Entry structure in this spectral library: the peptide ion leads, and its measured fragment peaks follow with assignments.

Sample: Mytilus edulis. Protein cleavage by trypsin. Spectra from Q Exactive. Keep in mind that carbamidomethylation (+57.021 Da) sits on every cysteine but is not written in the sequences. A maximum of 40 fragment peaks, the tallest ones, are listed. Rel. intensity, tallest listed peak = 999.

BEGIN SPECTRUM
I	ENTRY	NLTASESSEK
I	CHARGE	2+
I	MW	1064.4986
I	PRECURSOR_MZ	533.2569
MZ           Abund        Annotation
74.061       95           immonium T
84.045       62           immonium E-H2O
84.081       151          immonium K-NH3
86.097       460          immonium L/I
87.056       91           a1
88.040       161
101.071      41
110.072      53
129.102      223          y1-H2O
130.086      103          y1-NH3
138.091      48
141.102      61
143.118      76
147.113      162          y1
155.118      172
171.113      45
173.092      42           internal TA
173.128      159
175.119      45
183.113      200
200.139      999          a2
201.123      46
211.107      55           b2-NH3
217.081      52           internal SE
228.134      208          b2
239.095      64
258.144      48           y2-H2O
276.155      63           y2
311.170      57           b3-H2O
363.188      98           y3
450.219      195          y4
561.245      45           y5-H2O
579.263      77           y5
666.291      276          y6
737.330      310          y7
780.433      43
820.366      74           y8-H2O
838.379      566          y8
864.392      43
961.439      70
END SPECTRUM
Certainty: 99%